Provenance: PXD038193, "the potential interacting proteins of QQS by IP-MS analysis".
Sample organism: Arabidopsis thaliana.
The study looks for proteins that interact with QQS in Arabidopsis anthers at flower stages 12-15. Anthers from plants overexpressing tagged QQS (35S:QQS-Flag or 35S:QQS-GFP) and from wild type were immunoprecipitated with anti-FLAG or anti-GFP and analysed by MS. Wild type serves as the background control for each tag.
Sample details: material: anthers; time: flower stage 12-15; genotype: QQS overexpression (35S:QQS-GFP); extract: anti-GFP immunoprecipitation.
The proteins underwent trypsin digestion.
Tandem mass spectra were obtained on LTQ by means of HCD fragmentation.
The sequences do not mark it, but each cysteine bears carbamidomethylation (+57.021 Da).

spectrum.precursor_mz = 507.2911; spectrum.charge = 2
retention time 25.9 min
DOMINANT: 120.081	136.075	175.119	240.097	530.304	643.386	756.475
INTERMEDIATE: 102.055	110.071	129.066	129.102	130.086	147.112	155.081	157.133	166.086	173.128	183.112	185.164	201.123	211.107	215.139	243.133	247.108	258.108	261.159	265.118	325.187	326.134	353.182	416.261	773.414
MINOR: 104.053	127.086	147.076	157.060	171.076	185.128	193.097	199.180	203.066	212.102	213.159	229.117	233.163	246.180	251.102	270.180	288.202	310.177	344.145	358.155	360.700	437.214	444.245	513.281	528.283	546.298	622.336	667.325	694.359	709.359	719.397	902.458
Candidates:
1. EQLLNQLR (almost certain)
Formula: C43H76N14O14; Monoisotopic mass: 1012.5665 Da; Error: +1.1 ppm; Intensity explained: 28%; Cleavages seen: 6 of 7; Precursor neutral mass: 1012.568 Da; Order not fixed by the main ion series: E1-Q2
Fragment annotation: 530.304 (y4) | 643.386 (y5) | 175.119 (y1) | 240.097 (b2-H2O) | 756.475 (y6) | 353.182 (b3-H2O) | 258.108 (b2) | 102.055 (a1) | 416.261 (y3) | 288.202 (y2) | 513.281 (y4-NH3)